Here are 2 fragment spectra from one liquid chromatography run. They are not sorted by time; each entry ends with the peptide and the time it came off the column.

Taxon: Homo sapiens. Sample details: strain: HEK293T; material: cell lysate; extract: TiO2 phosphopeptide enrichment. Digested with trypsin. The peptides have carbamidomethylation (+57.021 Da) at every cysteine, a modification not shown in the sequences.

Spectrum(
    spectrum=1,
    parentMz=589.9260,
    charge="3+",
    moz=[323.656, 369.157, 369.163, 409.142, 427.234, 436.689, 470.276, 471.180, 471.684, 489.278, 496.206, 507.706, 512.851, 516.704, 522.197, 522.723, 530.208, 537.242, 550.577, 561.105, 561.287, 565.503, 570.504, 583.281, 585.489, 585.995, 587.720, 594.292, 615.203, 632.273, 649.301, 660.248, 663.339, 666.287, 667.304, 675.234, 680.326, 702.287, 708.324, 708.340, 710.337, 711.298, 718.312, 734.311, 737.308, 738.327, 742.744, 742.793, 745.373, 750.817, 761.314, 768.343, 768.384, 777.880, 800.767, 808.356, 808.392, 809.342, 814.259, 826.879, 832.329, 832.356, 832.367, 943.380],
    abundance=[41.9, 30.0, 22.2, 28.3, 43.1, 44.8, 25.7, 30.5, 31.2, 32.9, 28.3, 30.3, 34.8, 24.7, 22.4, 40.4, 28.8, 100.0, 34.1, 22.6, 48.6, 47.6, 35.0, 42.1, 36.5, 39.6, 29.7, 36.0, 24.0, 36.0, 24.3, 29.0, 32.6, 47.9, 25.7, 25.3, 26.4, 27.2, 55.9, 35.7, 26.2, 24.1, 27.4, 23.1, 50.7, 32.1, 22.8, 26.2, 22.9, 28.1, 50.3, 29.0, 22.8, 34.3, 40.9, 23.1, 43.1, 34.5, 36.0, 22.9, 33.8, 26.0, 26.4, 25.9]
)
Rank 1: GHENVEAAQAEY(ph)IEK [99%]
Assignments: 369.163: b7^2 | 507.706: y8-17^2 | 537.242: b5 | 632.273: y4 | 666.287: b6 | 737.308: b7 | 761.314: y5 | 808.356: b8 | 832.356: y6 | 943.380: y7-17
Elution time: 21.4 minutes

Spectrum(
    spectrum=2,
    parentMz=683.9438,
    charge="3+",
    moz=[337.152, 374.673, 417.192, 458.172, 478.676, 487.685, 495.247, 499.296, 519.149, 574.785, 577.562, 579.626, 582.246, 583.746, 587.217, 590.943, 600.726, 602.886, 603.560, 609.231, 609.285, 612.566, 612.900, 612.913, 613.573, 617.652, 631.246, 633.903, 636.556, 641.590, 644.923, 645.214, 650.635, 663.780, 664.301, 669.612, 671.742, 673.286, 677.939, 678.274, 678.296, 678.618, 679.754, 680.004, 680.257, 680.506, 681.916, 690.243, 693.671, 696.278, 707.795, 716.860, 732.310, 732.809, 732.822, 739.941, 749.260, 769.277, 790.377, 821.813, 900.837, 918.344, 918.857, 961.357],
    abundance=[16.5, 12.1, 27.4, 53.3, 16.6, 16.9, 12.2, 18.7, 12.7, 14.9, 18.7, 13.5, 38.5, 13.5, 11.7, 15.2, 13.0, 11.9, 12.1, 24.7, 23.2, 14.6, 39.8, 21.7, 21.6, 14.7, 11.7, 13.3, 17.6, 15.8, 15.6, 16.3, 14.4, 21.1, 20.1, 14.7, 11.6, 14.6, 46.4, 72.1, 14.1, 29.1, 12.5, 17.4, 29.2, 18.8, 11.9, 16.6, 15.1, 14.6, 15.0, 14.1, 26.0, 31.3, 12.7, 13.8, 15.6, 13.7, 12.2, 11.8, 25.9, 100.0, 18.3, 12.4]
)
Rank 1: TLY(ph)EHYSGGESHNSSSSK [98%]
Assignments: 417.192: y8^2 | 458.172: b3 | 478.676: b7-18^2 | 487.685: b7^2 | 495.247: y5 | 582.246: y12^2 | 587.217: b4 | 609.231: b10^2 | 609.285: y6 | 612.566: y16^3 | 663.780: y13^2 | 677.939: precursor-18^3 | 678.274: precursor-17^3 | 732.310: y14^2 | 732.809: y14^2 13C | 769.277: b13-18^2 | 821.813: b14^2 | 918.344: y16^2
Elution time: 13.4 minutes